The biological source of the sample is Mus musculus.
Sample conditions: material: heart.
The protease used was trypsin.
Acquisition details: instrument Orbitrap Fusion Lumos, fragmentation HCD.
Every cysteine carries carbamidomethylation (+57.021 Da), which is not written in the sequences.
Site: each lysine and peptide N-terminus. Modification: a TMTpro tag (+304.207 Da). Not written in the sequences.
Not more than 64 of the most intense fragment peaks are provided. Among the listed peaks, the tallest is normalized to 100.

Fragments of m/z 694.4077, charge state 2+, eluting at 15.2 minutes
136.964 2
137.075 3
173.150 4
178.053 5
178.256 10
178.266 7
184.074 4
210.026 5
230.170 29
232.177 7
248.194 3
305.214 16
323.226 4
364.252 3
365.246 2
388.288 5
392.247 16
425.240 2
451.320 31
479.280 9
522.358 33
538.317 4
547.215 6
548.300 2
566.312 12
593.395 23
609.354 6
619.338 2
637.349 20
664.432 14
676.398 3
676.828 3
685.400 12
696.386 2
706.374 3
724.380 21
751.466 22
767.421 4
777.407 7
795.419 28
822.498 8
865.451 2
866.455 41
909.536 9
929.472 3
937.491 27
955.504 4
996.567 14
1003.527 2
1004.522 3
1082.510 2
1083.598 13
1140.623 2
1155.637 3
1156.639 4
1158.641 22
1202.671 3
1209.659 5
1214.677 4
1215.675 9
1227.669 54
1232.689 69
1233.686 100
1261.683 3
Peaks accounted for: y1 +K = 451.320, y4 +VGG = 664.432, y5 +S = 751.466, y6 +A = 822.498, y7 +S = 909.536, y8 +S = 996.567, b1 +S = 392.247, b2 +S = 479.280, b3 +S = 566.312, b4 +A = 637.349, b5 +S = 724.380, b8 +VGG = 937.491, b3-H2O = 548.300, b4-H2O = 619.338, b5-H2O = 706.374, a1 = 364.252, a3 = 538.317, a4 = 609.354, a5 = 696.386, precursor-H2O^2+ = 685.400, intact tag = 305.214
Best hit: SSSASVGGK (0.60) or SSSSAVGGK (0.15)
Two adjacent residues could be the other way round.